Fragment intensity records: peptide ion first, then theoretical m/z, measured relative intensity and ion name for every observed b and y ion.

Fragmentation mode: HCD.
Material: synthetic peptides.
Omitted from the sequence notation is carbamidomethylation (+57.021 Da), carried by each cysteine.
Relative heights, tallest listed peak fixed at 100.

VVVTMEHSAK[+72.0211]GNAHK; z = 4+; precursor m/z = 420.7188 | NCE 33
m=884.458 i=100.0 <y8>
m=691.828 i=76.5 <y12^2+>
m=199.144 i=59.5 <b2>
m=511.262 i=58.4 <y9^2+>
m=526.273 i=56.2 <y5>
m=797.426 i=49.3 <y7>
m=284.172 i=48.0 <y2>
m=641.304 i=36.7 <y11^2+>
m=147.113 i=32.6 <y1>
m=1021.517 i=31.1 <y9>
m=726.389 i=25.8 <y6>
m=355.209 i=21.2 <y3>
m=575.784 i=19.5 <y10^2+>
m=1150.560 i=14.0 <y10>
m=469.252 i=7.2 <y4>
m=741.362 i=3.4 <y13^2+>

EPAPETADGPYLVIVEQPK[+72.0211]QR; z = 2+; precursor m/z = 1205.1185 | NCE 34
m=1069.600 i=100.0 <y8>
m=600.346 i=86.1 <y4>
m=956.516 i=85.7 <y7>
m=227.103 i=80.1 <b2>
m=1168.668 i=63.8 <y9>
m=857.448 i=63.7 <y6>
m=857.462 i=63.7 <y14^2+>
m=1598.890 i=50.8 <y13>
m=728.405 i=49.1 <y5>
m=175.119 i=41.7 <y1>
m=298.140 i=33.8 <b3>
m=1541.869 i=25.4 <y12>
m=1713.917 i=23.2 <y14>
m=1281.753 i=22.3 <y10>
m=303.178 i=17.0 <y2>
m=1784.954 i=12.5 <y15>
m=1128.484 i=7.4 <b11>
m=395.193 i=7.3 <b4>

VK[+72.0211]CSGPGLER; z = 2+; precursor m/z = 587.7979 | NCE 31
m=300.192 i=100.0 <b2>
m=715.373 i=93.2 <y7>
m=628.341 i=42.4 <y6>
m=571.320 i=29.2 <y5>
m=175.119 i=20.8 <y1>
m=304.162 i=11.0 <y2>
m=474.267 i=3.4 <y4>
m=417.246 i=2.4 <y3>
m=604.276 i=2.3 <b5>
m=286.164 i=1.1 <y5^2+>
m=500.742 i=0.6 <b9^2+>
m=314.674 i=0.3 <y6^2+>
m=701.329 i=0.3 <b6>

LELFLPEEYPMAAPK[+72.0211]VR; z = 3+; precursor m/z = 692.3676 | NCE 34
m=941.524 i=100.0 <y8>
m=571.356 i=68.9 <y4>
m=713.423 i=66.4 <b6>
m=713.430 i=66.4 <y6>
m=243.134 i=35.7 <b2>
m=844.471 i=33.9 <y7>
m=642.393 i=31.3 <y5>
m=175.119 i=23.8 <y1>
m=356.218 i=20.8 <b3>
m=471.265 i=16.3 <y8^2+>
m=503.286 i=13.8 <b4>
m=286.182 i=11.7 <y4^2+>
m=616.370 i=9.9 <b5>
m=1104.587 i=9.6 <y9>
m=1233.630 i=6.6 <y10>
m=971.508 i=5.7 <b8>
m=357.219 i=4.6 <y6^2+>
m=1134.572 i=4.5 <b9>
m=1459.725 i=4.2 <y12>
m=1362.665 i=3.7 <b11>
m=1362.672 i=3.7 <y11>
m=842.466 i=3.2 <b7>
m=474.303 i=2.1 <y3>
m=730.366 i=2.1 <y12^2+>
m=321.700 i=1.9 <y5^2+>
m=274.187 i=1.8 <y2>

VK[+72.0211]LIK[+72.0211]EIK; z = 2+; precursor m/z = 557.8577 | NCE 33
m=815.524 i=100.0 <y6>
m=300.192 i=41.9 <b2>
m=702.440 i=38.1 <y5>
m=589.356 i=29.2 <y4>
m=1015.640 i=29.0 <y7>
m=413.276 i=12.9 <b3>
m=147.113 i=10.4 <y1>
m=260.197 i=10.3 <y2>
m=508.324 i=10.1 <y7^2+>
m=389.239 i=7.2 <y3>
m=855.519 i=2.6 <b6>
m=526.360 i=2.5 <b4>
m=726.476 i=1.5 <b5>
m=363.742 i=0.6 <b5^2+>

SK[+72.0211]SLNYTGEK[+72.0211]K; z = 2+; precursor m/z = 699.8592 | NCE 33
m=1111.563 i=100.0 <y9>
m=288.155 i=64.7 <b2>
m=911.447 i=42.4 <y7>
m=375.187 i=42.2 <b3>
m=347.229 i=38.9 <y2>
m=634.341 i=38.2 <y5>
m=797.404 i=31.7 <y6>
m=656.343 i=29.0 <y10^2+>
m=147.113 i=28.3 <y1>
m=1024.531 i=28.0 <y8>
m=533.293 i=26.7 <y4>
m=476.271 i=6.1 <y3>

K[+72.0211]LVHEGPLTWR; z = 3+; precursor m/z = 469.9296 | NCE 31
m=462.246 i=100.0 <y3>
m=498.257 i=64.1 <y8^2+>
m=729.404 i=54.8 <y6>
m=736.399 i=50.6 <b6>
m=575.330 i=50.1 <y4>
m=672.383 i=45.7 <y5>
m=368.703 i=40.7 <b6^2+>
m=858.447 i=38.7 <y7>
m=175.119 i=33.8 <y1>
m=336.695 i=33.6 <y5^2+>
m=361.198 i=27.3 <y2>
m=547.791 i=26.4 <y9^2+>
m=550.335 i=25.4 <b4>
m=314.207 i=20.2 <b2>
m=340.192 i=20.0 <b5^2+>
m=604.333 i=18.4 <y10^2+>
m=275.671 i=18.2 <b4^2+>
m=413.276 i=15.8 <b3>
m=417.229 i=12.1 <b7^2+>
m=365.206 i=6.2 <y6^2+>
m=679.377 i=6.2 <b5>
m=231.627 i=4.5 <y3^2+>
m=995.506 i=4.0 <y8>
m=946.536 i=1.6 <b8>
m=833.452 i=0.7 <b7>
m=429.727 i=0.6 <y7^2+>
m=473.771 i=0.5 <b8^2+>
m=1047.583 i=0.4 <b9>
m=1094.574 i=0.1 <y9>
m=617.335 i=0.1 <b10^2+>

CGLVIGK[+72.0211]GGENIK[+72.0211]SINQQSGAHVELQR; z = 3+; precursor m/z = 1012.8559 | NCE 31
m=1247.636 i=100.0 <y22^2+>
m=997.524 i=63.2 <y17^2+>
m=175.119 i=58.3 <y1>
m=1119.067 i=42.8 <y20^2+>
m=909.490 i=39.6 <y8>
m=1304.178 i=36.7 <y23^2+>
m=1252.639 i=33.8 <y11>
m=857.455 i=29.1 <b8>
m=545.304 i=28.7 <y4>
m=391.219 i=24.3 <y6^2+>
m=914.476 i=20.4 <b9>
m=1090.556 i=16.7 <y19^2+>
m=740.387 i=16.3 <y13^2+>
m=1124.581 i=15.0 <y10>
m=303.178 i=14.2 <y2>
m=1366.682 i=13.5 <y12>
m=1566.798 i=10.4 <y14>
m=644.373 i=10.2 <y5>
m=735.885 i=8.9 <b13^2+>
m=1766.914 i=8.8 <y15>
m=455.249 i=8.1 <y8^2+>
m=416.262 i=7.7 <y3>
m=1270.646 i=7.4 <b12>
m=1431.724 i=6.3 <b26^2+>
m=940.503 i=5.8 <y16^2+>
m=331.143 i=5.8 <b3>
m=1128.568 i=4.2 <b21^2+>
m=1219.125 i=3.1 <y21^2+>
m=852.469 i=2.4 <y7>

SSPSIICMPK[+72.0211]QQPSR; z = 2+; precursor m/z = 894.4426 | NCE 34
m=912.490 i=100.0 <y7>
m=1043.530 i=45.6 <y8>
m=359.204 i=21.5 <y3>
m=175.119 i=19.8 <y1>
m=472.240 i=7.3 <b5>
m=615.321 i=7.3 <y5>
m=487.262 i=6.3 <y4>
m=272.124 i=6.0 <b3>
m=456.749 i=6.0 <y7^2+>
m=359.156 i=3.9 <b4>
m=585.324 i=3.8 <b6>

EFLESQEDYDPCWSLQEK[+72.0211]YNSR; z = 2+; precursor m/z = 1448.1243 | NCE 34
m=1196.591 i=100.0 <y9>
m=739.373 i=83.3 <y5>
m=868.416 i=80.9 <y6>
m=996.474 i=78.3 <y7>
m=175.119 i=75.1 <y1>
m=539.257 i=54.2 <y4>
m=277.118 i=53.4 <b2>
m=1109.559 i=46.1 <y8>
m=376.194 i=36.2 <y3>

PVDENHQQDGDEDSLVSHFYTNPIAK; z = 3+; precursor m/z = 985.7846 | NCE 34
m=218.150 i=100.0 <y2>
m=1264.533 i=99.1 <b22^2+>
m=1177.600 i=94.6 <y10>
m=953.509 i=87.0 <y8>
m=428.287 i=85.4 <y4>
m=147.113 i=81.1 <y1>
m=692.300 i=47.3 <b6>
m=1090.568 i=41.9 <y9>
m=806.441 i=38.9 <y7>
m=1063.444 i=38.3 <b9>
m=783.801 i=36.7 <b14^2+>
m=820.358 i=33.4 <b7>
m=618.250 i=33.0 <b11^2+>
m=740.285 i=32.4 <b13^2+>
m=197.128 i=31.2 <b2>
m=312.155 i=31.2 <b3>
m=948.417 i=29.8 <b8>
m=1001.922 i=23.1 <b18^2+>
m=946.955 i=21.4 <y17^2+>
m=1778.746 i=21.4 <b16>
m=1276.668 i=21.1 <y11>
m=643.377 i=21.0 <y6>
m=331.234 i=20.3 <y3>
m=738.896 i=18.4 <y13^2+>

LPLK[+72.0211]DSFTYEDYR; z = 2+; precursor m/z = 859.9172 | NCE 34
m=338.182 i=100.0 <y2>
m=175.119 i=62.6 <y1>
m=1195.490 i=60.6 <y9>
m=1395.606 i=54.0 <y10>
m=1080.463 i=46.0 <y8>
m=211.144 i=37.4 <b2>
m=1508.690 i=34.6 <y11>
m=803.375 i=25.1 <y12^2+>
m=993.431 i=17.8 <y7>
m=846.363 i=10.6 <y6>
m=745.315 i=10.5 <y5>
m=524.344 i=9.9 <b4>
m=324.228 i=7.0 <b3>

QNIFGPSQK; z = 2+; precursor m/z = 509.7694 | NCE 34
m=516.278 i=100.0 <y5>
m=663.346 i=86.1 <y6>
m=147.113 i=41.2 <y1>
m=459.256 i=34.9 <y4>
m=243.109 i=29.2 <b2>
m=776.430 i=24.0 <y7>
m=356.193 i=11.2 <b3>
m=275.171 i=10.6 <y2>
m=890.473 i=9.5 <y8>
m=362.203 i=8.7 <y3>
m=332.177 i=3.8 <y6^2+>
m=744.367 i=1.6 <b7>
m=872.426 i=1.6 <b8>
m=230.132 i=1.1 <y4^2+>
m=503.261 i=1.1 <b4>

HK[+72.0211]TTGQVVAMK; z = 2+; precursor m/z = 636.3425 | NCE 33
m=338.182 i=100.0 <b2>
m=934.503 i=74.9 <y9>
m=824.426 i=73.4 <b7>
m=725.358 i=58.8 <b6>
m=349.190 i=47.6 <y3>
m=278.153 i=46.2 <y2>
m=147.113 i=37.3 <y1>
m=1134.619 i=35.4 <y10>
m=994.532 i=34.0 <b9>
m=448.259 i=26.5 <y4>
m=923.495 i=23.1 <b8>
m=412.717 i=22.9 <b7^2+>
m=833.455 i=20.1 <y8>
m=363.182 i=15.7 <b6^2+>
m=462.251 i=15.4 <b8^2+>
m=439.230 i=10.3 <b3>
m=732.407 i=10.1 <y7>
m=1125.572 i=8.0 <b10>
m=547.327 i=7.5 <y5>
m=597.299 i=5.5 <b5>
m=540.278 i=4.8 <b4>
m=567.813 i=4.4 <y10^2+>
m=497.769 i=3.3 <b9^2+>
m=675.386 i=1.9 <y6>